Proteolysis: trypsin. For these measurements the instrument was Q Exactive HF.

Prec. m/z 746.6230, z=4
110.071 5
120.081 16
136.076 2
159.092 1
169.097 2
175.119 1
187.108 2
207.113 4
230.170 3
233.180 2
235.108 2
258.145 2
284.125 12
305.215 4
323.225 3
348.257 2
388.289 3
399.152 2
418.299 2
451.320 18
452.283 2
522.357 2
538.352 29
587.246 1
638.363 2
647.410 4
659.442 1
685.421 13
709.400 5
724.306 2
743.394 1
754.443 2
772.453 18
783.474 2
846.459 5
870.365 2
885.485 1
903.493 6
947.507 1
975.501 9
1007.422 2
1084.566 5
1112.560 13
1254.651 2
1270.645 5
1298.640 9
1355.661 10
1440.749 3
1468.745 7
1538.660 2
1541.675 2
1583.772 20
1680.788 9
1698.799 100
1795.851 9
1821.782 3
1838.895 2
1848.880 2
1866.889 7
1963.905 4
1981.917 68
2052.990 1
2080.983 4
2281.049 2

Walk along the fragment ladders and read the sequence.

Precursor (4+) at m/z 746.6230: neutral mass 2982.463 Da.

Take water plus a proton (19.018) as the start and read the y series from the C-terminus:
y1 451.320: +432.302 = K(+304.21)
y2 538.352: +87.032 = S
y3 685.421: +147.069 = F
y4 772.453: +87.032 = S
y5 903.493: +131.040 = M
What is left from the last y ion to MH+: 2079.98 = an unassigned stretch

The b ladder begins at 1.007 (a proton) and is read from the N-terminus:
b1 452.283: +451.276 = F with the terminal +304.21
b2 638.363: +186.080 = W
b3 709.400: +71.037 = A
b4 846.459: +137.059 = H
b5 975.501: +129.042 = E
b6 1112.560: +137.059 = H
b7 1298.640: +186.080 = W
b8 1355.661: +57.021 = G
b9 1468.745: +113.084 = L/I
b10 1583.772: +115.027 = D
b11 1698.799: +115.027 = D
b12 1795.851: +97.052 = P
b13 1866.889: +71.038 = A
b14 1981.917: +115.028 = D
b15 2080.983: +99.066 = V

The sequence assigned to this spectrum is (tmtpro)-FWAHEHWGLDDPADVMSFSK(tmtpro), and its computed mass is 2982.462 Da. The masses do not tell L from I, so that choice is not read from the ladders.

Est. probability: 0.99
Peak assignments:
* 1698.799 = b11
* 1981.917 = b14
* 538.352 = y2
* 1583.772 = b10
* 772.453 = y4
* 451.320 = y1
* 120.081 = F immonium
* 1112.560 = b6
* 685.421 = y3
* 284.125 = internal DPA
* 1355.661 = b8
* 1795.851 = b12
* 975.501 = b5
* 1680.788 = b11-H2O
* 1298.640 = b7
* 1468.745 = b9
* 1866.889 = b13
* 903.493 = y5
* 110.071 = H immonium
* 709.400 = b3
* 846.459 = b4
* 1270.645 = a7
* 1084.566 = a6
* 2080.983 = b15
* 207.113 = internal SF-CO
* 1963.905 = b14-H2O
* 305.215 = whole tag
* 1440.749 = a9
* 754.443 = y4-H2O
* 399.152 = internal DDPA
* 452.283 = b1
* 2281.049 = b17-H2O
* 1838.895 = a13
* 235.108 = internal SF
* 638.363 = b2
* 1848.880 = b13-H2O
* 169.097 = internal PA
* 2052.990 = a15
* 159.092 = W immonium
* 947.507 = a5
* 885.485 = y5-H2O